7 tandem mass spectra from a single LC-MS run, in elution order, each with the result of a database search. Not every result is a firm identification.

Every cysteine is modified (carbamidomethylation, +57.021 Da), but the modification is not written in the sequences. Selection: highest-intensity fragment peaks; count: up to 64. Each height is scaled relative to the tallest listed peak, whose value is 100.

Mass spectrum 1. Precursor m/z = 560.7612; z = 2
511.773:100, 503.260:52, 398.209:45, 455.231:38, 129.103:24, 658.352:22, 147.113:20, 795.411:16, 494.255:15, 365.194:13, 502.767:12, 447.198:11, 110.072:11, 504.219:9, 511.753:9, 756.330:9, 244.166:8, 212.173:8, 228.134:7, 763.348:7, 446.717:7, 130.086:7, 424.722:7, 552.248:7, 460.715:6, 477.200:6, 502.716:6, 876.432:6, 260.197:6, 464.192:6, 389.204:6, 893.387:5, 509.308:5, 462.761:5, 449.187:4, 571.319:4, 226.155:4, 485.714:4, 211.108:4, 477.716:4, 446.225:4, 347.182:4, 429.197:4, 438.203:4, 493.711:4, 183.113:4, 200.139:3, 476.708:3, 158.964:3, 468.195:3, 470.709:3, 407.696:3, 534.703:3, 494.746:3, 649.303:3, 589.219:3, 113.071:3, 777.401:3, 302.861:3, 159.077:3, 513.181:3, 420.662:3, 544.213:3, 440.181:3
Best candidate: INHSNQS[+79.9663]IK
Certainty: 0.90
Other contenders: INHS[+79.9663]NQSIK [0.05]
Too few site-determining ions to place the modification firmly.
Mods: phosphorylation on S7; Chemical formula: C43H74N15O18P; Error: +0.4 ppm; Matched intensity: 61%; Species: Homo sapiens; Measured neutral mass: 1119.508 Da; Order not shown by the fragments: S4-S7
Interpreted peaks under the best match:
147.113: y(1)
260.197: y(2)
756.330: y(6)
893.387: y(7)
447.198: y(7)++
504.219: y(8)++
228.134: b(2)
365.194: b(3)
129.103: y(1)-H2O
130.086: y(1)-NH3
571.319: y(5)-H3PO4
658.352: y(6)-H3PO4
795.411: y(7)-H3PO4
398.209: y(7)-H3PO4++
455.231: y(8)-H3PO4++
211.108: b(2)-NH3
347.182: b(3)-H2O
763.348: b(7)-H3PO4
876.432: b(8)-H3PO4
200.139: a(2)
511.773: parent-H3PO4++
552.248: parent-NH3++
110.072: imm. H

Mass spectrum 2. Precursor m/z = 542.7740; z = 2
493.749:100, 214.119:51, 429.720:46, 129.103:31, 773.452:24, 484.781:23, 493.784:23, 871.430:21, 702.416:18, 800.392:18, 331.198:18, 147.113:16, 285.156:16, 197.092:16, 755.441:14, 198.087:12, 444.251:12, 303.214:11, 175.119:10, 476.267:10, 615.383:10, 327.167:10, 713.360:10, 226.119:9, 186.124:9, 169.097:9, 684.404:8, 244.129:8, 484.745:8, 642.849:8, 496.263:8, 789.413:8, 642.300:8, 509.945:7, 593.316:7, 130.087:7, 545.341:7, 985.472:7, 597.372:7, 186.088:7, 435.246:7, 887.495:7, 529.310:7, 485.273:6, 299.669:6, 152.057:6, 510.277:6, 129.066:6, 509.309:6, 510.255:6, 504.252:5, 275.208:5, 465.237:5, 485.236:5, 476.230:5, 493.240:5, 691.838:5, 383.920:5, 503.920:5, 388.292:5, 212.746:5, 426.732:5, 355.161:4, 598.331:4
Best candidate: VNASASS[+79.9663]LKK
Certainty: 0.60
Other contenders: VNASAS[+79.9663]SLKK [0.40]
Too few site-determining ions to place the modification firmly.
Species: Homo sapiens; Measured neutral mass: 1083.533 Da
Interpreted peaks under the best match:
147.113: y(1)
275.208: y(2)
388.292: y(3)
713.360: y(6)
800.392: y(7)
871.430: y(8)
985.472: y(9)
493.240: y(9)++
214.119: b(2)
285.156: b(3)
129.103: y(1)-H2O
130.087: y(1)-NH3
615.383: y(6)-H3PO4
702.416: y(7)-H3PO4
773.452: y(8)-H3PO4
887.495: y(9)-H3PO4
444.251: y(9)-H3PO4++
197.092: b(2)-NH3
355.161: b(4)-NH3
186.124: a(2)
493.784: parent-H3PO4++

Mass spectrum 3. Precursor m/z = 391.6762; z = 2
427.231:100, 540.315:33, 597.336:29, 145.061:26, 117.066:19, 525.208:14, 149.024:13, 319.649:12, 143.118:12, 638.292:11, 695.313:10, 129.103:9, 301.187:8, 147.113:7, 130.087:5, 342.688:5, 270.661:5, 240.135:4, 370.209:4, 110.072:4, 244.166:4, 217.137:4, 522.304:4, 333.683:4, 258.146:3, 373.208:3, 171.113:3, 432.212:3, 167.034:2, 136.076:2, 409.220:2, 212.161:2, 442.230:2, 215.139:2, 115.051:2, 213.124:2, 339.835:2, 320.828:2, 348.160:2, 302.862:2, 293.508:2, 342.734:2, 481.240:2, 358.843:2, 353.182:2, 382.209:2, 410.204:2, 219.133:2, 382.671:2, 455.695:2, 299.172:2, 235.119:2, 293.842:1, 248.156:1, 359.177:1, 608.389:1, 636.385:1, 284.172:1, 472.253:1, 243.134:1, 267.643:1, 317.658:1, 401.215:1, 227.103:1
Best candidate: SGLGS[+79.9663]GPK
Certainty: 0.99
Mods: phosphorylation on S5; Chemical formula: C29H52N9O14P; Error: +0.9 ppm; Matched intensity: 78%; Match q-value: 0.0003; Species: Homo sapiens; Measured neutral mass: 781.338 Da; Order not shown by the fragments: G4-S5
Interpreted peaks:
147.113: y(1)
244.166: y(2)
301.187: y(3)
525.208: y(5)
638.292: y(6)
319.649: y(6)++
695.313: y(7)
348.160: y(7)++
145.061: b(2)
258.146: b(3)
129.103: y(1)-H2O
130.087: y(1)-NH3
370.209: y(4)-H3PO4
427.231: y(5)-H3PO4
540.315: y(6)-H3PO4
270.661: y(6)-H3PO4++
597.336: y(7)-H3PO4
299.172: y(7)-H3PO4++
240.135: b(3)-H2O
117.066: a(2)
342.688: parent-H3PO4++
382.671: parent-H2O++
143.118: int(GL-CO)
171.113: int(GL)

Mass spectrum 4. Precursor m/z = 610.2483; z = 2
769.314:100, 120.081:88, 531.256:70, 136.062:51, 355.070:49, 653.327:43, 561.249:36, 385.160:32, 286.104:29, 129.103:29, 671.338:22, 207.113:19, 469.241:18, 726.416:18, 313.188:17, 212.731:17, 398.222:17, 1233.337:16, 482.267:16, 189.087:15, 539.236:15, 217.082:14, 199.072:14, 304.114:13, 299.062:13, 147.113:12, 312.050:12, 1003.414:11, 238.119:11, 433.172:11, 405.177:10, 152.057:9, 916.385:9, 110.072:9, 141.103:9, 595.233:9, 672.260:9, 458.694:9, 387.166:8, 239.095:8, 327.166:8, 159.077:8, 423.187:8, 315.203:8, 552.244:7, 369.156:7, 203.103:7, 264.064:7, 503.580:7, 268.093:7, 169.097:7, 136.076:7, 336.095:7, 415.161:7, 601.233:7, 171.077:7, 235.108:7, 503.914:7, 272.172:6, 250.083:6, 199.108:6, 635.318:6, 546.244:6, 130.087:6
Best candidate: ESSFPSKSS[+79.9663]PS
Certainty: 0.55
Other contenders: ESSFPSKSSPS[+79.9663] [0.30]; ESSFPSKS[+79.9663]SPS [0.10]
Too few site-determining ions to place the modification firmly.
Species: Homo sapiens; Measured neutral mass: 1218.482 Da
Interpreted peaks under the best match:
203.103: y(2)
672.260: y(6)
769.314: y(7)
385.160: y(7)++
916.385: y(8)
458.694: y(8)++
1003.414: y(9)
217.082: b(2)
304.114: b(3)
671.338: y(7)-H3PO4
199.072: b(2)-H2O
286.104: b(3)-H2O
433.172: b(4)-H2O
189.087: a(2)
313.188: int(PSK)
120.081: imm. F

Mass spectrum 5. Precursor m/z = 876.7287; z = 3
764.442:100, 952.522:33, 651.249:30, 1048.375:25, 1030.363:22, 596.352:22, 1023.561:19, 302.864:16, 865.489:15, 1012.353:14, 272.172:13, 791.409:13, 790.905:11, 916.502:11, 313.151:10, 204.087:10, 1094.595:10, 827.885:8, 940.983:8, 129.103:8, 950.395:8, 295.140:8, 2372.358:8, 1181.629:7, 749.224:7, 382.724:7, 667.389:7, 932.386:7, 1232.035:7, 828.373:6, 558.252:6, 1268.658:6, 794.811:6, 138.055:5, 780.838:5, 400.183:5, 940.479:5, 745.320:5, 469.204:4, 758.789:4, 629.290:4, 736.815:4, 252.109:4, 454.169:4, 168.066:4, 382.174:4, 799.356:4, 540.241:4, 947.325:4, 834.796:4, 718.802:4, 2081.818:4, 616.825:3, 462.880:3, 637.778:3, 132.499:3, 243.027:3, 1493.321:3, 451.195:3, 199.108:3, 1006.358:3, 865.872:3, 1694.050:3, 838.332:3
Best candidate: NHDSS[+79.9663]QPTTPSQSSAASTPAPNLPR
Certainty: 0.90
Other contenders: NHDS[+79.9663]SQPTTPSQSSAASTPAPNLPR [0.10]
Too few site-determining ions to place the modification firmly.
Mods: phosphorylation on S5; Chemical formula: C104H167N34O44P; Error: +1.1 ppm; Matched intensity: 69%; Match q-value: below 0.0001; Species: Homo sapiens; Measured neutral mass: 2627.164 Da; Order not shown by the fragments: N1-H2, D3-S4, S5-Q6, P7-T8, P10-Q12, P21-L23, P24-R25
Interpreted peaks under the best match:
272.172: y(2)
596.352: y(5)
667.389: y(6)
764.442: y(7)
382.724: y(7)++
865.489: y(8)
952.522: y(9)
1023.561: y(10)
1094.595: y(11)
1181.629: y(12)
1268.658: y(13)
790.905: y(16)++
940.479: y(19)++
252.109: b(2)
454.169: b(4)
749.224: b(6)
947.325: b(8)
1048.375: b(9)
651.249: b(6)-H3PO4
950.395: b(9)-H3PO4
1030.363: b(9)-H2O
718.802: b(14)-H3PO4++
758.789: b(14)-H2O++
199.108: int(PT)
295.140: int(PSQ-H2O)
313.151: int(PSQ)
400.183: int(PSQS)
558.252: int(PSQSSA)
791.409: y(16)++ isotope
940.983: y(19)++ isotope

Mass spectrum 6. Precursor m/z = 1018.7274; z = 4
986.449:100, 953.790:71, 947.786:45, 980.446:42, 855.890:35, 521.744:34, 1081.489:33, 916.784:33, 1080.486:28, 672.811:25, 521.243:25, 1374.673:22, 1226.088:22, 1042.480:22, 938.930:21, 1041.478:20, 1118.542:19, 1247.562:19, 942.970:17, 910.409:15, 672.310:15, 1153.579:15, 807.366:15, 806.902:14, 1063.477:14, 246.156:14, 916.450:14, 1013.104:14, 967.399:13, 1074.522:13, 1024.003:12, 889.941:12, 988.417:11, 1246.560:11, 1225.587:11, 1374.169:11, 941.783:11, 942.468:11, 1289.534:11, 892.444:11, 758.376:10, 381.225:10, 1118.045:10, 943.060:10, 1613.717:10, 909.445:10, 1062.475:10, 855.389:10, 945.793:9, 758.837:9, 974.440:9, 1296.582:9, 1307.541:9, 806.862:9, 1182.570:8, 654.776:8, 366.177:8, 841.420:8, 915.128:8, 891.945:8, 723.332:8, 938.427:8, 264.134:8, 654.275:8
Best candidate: EPSGNHT[+79.9663]PPQLSPSLSQSTYTTGGSLDVPHIIM[+15.9949]QGDAR
Certainty: 0.55
Other contenders: EPSGNHTPPQLS[+79.9663]PSLSQSTYTTGGSLDVPHIIM[+15.9949]QGDAR [0.20]; EPS[+79.9663]GNHTPPQLSPSLSQSTYTTGGSLDVPHIIM[+15.9949]QGDAR [0.15]
Too few site-determining ions to place the modification firmly.
Species: Homo sapiens; Measured neutral mass: 4070.880 Da
Interpreted peaks under the best match:
246.156: y(2)
1153.579: y(10)
841.420: y(16)++
891.945: y(17)++
942.468: y(18)++
1024.003: y(19)++
1074.522: y(20)++
1118.045: y(21)++
1225.587: y(23)++
1374.169: y(26)++
916.450: y(26)+++
855.389: b(16)++
1307.541: b(12)-H2O
654.275: b(12)-H2O++
910.409: b(17)-H2O++
654.776: b(12)-H2O++ isotope
892.444: y(17)++ isotope
916.784: y(26)+++ isotope
942.970: y(18)++ isotope
1118.542: y(21)++ isotope
1226.088: y(23)++ isotope
1374.673: y(26)++ isotope

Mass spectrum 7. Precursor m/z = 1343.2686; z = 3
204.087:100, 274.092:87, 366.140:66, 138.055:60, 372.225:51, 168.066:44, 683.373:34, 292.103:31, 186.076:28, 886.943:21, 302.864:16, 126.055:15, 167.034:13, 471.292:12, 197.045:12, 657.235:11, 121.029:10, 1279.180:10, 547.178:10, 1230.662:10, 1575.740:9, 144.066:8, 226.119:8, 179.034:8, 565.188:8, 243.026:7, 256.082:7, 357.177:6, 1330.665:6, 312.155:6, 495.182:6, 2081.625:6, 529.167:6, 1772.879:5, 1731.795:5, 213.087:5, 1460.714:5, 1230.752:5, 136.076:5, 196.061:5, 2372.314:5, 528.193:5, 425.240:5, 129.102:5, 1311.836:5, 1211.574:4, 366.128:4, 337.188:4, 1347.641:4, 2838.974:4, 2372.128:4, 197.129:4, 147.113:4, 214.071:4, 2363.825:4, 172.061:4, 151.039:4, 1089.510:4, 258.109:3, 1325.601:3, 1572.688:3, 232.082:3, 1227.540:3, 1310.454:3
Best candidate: VEQPVPDHSELVEDSS[+79.9663]PDSEPVDLFSDDSIPDVPQK
Certainty: 0.50
Other contenders: VEQPVPDHSELVEDSSPDS[+79.9663]EPVDLFSDDSIPDVPQK [0.30]; VEQPVPDHSELVEDS[+79.9663]SPDSEPVDLFSDDSIPDVPQK [0.10]
Too few site-determining ions to place the modification firmly.
Species: Homo sapiens; Measured neutral mass: 4026.784 Da
Interpreted peaks under the best match:
147.113: y(1)
372.225: y(3)
471.292: y(4)
683.373: y(6)
1347.641: y(12)
1227.540: y(22)++
357.177: b(3)
1330.665: b(12)
129.102: y(1)-H2O

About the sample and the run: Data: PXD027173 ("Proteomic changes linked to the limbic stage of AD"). This one is from Homo sapiens. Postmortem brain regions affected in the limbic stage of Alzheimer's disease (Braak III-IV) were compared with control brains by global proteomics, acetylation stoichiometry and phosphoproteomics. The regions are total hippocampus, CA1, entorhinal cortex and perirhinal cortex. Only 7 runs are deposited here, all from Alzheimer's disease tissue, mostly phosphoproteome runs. Experimental condition: material: brain tissue, entorhinal cortex; clinical group: Alzheimer's disease (Braak stage III-IV); extract: Fe(III)-IMAC phosphopeptide enrichment. The protein sample was treated with trypsin for digestion. Spectra were recorded on Q Exactive HF using HCD fragmentation.